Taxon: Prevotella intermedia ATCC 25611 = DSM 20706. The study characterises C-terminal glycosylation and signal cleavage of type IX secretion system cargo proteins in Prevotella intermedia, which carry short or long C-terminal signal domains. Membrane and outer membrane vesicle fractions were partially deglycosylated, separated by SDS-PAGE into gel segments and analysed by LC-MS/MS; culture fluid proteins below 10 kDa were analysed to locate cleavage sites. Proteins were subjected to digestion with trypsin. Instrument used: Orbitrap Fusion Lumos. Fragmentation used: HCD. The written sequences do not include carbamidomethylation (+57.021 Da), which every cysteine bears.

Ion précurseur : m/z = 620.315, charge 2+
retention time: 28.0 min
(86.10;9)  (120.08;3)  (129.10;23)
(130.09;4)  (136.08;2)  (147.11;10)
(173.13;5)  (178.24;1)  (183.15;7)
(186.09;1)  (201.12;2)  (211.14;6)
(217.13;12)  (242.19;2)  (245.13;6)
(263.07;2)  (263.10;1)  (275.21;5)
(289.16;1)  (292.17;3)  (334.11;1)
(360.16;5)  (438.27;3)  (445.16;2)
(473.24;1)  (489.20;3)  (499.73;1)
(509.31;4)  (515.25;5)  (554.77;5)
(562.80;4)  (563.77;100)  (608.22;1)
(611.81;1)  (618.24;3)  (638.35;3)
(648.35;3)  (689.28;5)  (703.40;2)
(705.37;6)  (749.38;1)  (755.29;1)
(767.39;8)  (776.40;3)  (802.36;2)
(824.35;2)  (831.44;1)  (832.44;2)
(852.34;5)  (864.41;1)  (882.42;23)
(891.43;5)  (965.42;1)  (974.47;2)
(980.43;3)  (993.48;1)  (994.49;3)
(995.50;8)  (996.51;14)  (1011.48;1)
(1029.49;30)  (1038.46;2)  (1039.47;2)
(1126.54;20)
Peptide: IPFDEEAYKK
Posterior probability: 99%
Formula: C58H86N12O18; Matched intensity: 78%; Bond coverage: 9 of 9; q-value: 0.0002; Neutral mass: 1238.615 Da; Specificity: one end was not made by the enzyme
Annotated peaks: {"y_1": 147.11, "y_2": 275.21, "y_3": 438.27, "y_4": 509.31, "y_5": 638.35, "y_6": 767.39, "y_7": 882.42, "y_8": 1029.49, "y_8(2+)": 515.25, "y_9": 1126.54, "y_9(2+)": 563.77, "b_2": 211.14, "b_4": 473.24, "b_7": 802.36, "b_8": 965.42, "y_1-H2O": 129.10, "y_1-NH3": 130.09, "y_6-H2O": 749.38, "y_7-H2O": 864.41, "y_8-H2O": 1011.48, "y_9-H2O(2+)": 554.77, "a_2": 183.15, "int. PF-CO": 217.13, "int. PF": 245.13, "int. FD": 263.10, "int. YK": 292.17, "int. PFD": 360.16, "int. DEEA": 445.16, "int. PFDE": 489.20, "int. PFDEE": 618.24, "int. PFDEEA": 689.28, "L/I immonium": 86.10, "F immonium": 120.08, "Y immonium": 136.08}